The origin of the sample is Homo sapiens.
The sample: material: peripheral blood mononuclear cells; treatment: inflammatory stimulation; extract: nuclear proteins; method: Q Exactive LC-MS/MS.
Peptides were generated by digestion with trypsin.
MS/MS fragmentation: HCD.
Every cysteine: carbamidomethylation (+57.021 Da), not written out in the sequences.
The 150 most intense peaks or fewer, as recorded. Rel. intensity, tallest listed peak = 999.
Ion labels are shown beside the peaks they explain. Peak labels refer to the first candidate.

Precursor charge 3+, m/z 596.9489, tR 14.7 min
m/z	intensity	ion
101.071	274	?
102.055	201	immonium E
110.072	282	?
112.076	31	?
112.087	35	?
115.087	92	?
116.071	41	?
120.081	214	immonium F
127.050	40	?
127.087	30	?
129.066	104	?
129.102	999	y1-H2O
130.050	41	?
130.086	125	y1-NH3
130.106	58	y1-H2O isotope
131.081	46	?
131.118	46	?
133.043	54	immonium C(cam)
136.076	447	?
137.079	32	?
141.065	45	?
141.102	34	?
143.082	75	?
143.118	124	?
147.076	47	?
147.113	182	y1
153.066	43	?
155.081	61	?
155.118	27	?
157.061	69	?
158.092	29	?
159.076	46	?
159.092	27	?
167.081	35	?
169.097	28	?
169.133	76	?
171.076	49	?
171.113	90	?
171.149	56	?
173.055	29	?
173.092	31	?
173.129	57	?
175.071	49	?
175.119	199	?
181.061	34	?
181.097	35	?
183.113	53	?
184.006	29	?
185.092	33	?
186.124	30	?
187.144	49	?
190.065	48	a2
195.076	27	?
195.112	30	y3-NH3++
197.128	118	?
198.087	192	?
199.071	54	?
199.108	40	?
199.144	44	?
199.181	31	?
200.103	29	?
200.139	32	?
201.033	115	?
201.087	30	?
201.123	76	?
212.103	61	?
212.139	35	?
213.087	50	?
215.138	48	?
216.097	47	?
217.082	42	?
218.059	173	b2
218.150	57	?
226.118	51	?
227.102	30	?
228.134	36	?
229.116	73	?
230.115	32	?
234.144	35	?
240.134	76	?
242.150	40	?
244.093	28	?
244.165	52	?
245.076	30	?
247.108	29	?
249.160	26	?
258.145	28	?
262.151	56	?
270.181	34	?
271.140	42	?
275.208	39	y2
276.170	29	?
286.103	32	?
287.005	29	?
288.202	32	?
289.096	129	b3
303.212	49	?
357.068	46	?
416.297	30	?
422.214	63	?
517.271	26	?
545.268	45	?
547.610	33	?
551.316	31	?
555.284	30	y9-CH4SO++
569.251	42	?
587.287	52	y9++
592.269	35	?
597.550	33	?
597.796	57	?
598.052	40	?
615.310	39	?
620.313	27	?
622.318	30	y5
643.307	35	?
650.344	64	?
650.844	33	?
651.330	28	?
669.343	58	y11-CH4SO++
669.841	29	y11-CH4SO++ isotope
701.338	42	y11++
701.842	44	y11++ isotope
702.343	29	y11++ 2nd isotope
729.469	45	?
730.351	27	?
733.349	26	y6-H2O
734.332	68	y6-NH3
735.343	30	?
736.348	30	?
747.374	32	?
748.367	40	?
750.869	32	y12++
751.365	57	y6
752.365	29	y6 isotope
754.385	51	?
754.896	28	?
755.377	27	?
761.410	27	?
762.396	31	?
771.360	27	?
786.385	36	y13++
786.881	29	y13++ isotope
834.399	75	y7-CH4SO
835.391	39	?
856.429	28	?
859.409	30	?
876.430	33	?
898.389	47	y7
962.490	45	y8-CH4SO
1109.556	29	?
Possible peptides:
1) GCAVVEFKM(ox)EESMKK [confident, 98%]
Elemental formula: C75H125N19O25S3 | Error: -0.4 ppm | Bonds covered: 9 of 14 | Stretches of unproven order: G1-C2, V5-E6, F7-K8, E11-M13